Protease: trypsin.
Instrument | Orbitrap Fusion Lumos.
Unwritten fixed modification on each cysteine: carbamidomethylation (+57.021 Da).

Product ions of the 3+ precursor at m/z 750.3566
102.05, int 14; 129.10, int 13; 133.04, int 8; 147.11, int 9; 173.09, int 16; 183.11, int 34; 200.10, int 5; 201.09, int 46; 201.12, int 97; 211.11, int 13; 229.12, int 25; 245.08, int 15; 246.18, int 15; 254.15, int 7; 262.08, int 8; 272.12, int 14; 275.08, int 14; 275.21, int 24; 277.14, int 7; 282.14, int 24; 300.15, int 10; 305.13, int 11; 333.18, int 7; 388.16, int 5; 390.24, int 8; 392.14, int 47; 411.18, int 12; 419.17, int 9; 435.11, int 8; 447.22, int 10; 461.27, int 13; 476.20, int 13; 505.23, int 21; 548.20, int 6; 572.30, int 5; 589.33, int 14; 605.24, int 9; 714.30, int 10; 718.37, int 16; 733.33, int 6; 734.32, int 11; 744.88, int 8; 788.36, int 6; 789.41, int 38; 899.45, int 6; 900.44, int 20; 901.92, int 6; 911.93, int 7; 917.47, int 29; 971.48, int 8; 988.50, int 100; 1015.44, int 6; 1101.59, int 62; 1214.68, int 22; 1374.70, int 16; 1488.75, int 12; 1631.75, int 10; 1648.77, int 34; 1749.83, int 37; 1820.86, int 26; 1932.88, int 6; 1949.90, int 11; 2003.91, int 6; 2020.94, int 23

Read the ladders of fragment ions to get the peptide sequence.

In neutral form, the 3+ precursor at m/z 750.3566 has a mass of 2248.048 Da.

y series | from C-terminus | start H2O + H+ (19.018):
y1 147.11: +128.09 = K
y2 275.21: +128.10 = K
y3 390.24: +115.03 = D
y4 461.27: +71.03 = A
y5 589.33: +128.06 = Q
y6 718.37: +129.04 = E
y7 789.41: +71.04 = A
y8 917.47: +128.06 = Q
y9 988.50: +71.03 = A
y10 1101.59: +113.09 = L/I
y11 1214.68: +113.09 = L/I
y12 1374.70: +160.02 = C(+57.02)
y13 1488.75: +114.05 = N
y14 1648.77: +160.02 = C(+57.02)
y15 1749.83: +101.06 = T
y16 1820.86: +71.03 = A
y17 1949.90: +129.04 = E
y18 2020.94: +71.04 = A
From the last y ion up to MH+: 228.12 = possibly D + L/I, or E + V (order not shown)

From a start of one proton (1.007), the b ions read from the N-terminal end:
b2 229.12: +228.11 = possibly D + L/I, or E + V, or M + P (order not shown)
b3 300.15: +71.03 = A

What the steps support is (228.11 Da)AEATCNCLLAQAEQADKK; they leave the rest open. L is written for L/I.

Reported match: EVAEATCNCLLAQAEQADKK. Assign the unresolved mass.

Gap 228.11 -> EV (228.111)
Total: 2248.046 Da calculated, 2248.048 Da from the precursor.

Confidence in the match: high, 99%
Peak identities:
ion	m/z
a1	102.05
y1-H2O	129.10
immonium C(cam)	133.04
y1	147.11
internal AT	173.09
internal AQ	200.10
internal AE	201.09
a2	201.12
b2-H2O	211.11
b2	229.12
internal TC	262.08
internal AEA	272.12
internal CN	275.08
y2	275.21
b3-H2O	282.14
b3	300.15
internal NCL	388.16
y3	390.24
b4-H2O	411.18
internal CNC	435.11
y4	461.27
internal CNCL	548.20
y5-NH3	572.30
y5	589.33
y6	718.37
y13^2	744.88
y7	789.41
y8-H2O	899.45
y8-NH3	900.44
y16-H2O^2	901.92
y8	917.47
y9-NH3	971.48
y9	988.50
y10	1101.59
y11	1214.68
y12	1374.70
y13	1488.75
y14-NH3	1631.75
y14	1648.77
y15	1749.83
y16	1820.86
y17-NH3	1932.88
y17	1949.90
y18-NH3	2003.91
y18	2020.94